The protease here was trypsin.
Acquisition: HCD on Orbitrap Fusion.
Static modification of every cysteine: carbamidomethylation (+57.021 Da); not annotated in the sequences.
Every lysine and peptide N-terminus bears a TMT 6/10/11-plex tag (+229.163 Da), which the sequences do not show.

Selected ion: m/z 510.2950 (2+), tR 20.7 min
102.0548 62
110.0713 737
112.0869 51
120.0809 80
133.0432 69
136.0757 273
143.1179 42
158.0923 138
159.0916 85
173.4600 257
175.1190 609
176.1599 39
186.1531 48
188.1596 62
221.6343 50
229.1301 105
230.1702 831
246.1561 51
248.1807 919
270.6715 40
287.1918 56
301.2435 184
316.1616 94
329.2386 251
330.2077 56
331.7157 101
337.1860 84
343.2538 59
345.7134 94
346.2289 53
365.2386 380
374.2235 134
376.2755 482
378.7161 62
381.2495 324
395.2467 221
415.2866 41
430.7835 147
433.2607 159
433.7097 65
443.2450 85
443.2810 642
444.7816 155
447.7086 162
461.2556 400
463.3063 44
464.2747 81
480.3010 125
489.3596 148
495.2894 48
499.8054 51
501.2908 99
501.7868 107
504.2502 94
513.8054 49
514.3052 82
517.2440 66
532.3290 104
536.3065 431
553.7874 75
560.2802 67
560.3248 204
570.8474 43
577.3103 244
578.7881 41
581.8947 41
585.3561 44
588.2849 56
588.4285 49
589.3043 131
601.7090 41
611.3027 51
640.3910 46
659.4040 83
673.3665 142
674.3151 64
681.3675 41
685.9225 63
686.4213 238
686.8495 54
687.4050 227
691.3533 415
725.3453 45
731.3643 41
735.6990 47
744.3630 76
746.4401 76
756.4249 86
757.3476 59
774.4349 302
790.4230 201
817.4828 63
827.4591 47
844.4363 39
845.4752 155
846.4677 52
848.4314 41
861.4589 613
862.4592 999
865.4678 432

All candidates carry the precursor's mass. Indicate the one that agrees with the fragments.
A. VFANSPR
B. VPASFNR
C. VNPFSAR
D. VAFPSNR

C
Matched b and y ions stand at 4 for A, 4 for B, 9 for C and 4 for D.

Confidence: confident
Peaks accounted for:
112.0869,Imm-R-17
120.0809,Imm-F
158.0923,y1-17
175.1190,y1
229.1301,y2-17
230.1702,whole tag
246.1561,y2
301.2435,a1
316.1616,y3-17
329.2386,b1
415.2866,a2
443.2810,b2
501.2908,precursor-18^2
501.7868,precursor-17^2
560.2802,y5-17
577.3103,y5
659.4040,a4
687.4050,b4
691.3533,y6
746.4401,a5
756.4249,b5-18
774.4349,b5
817.4828,a6
827.4591,b6-18
845.4752,b6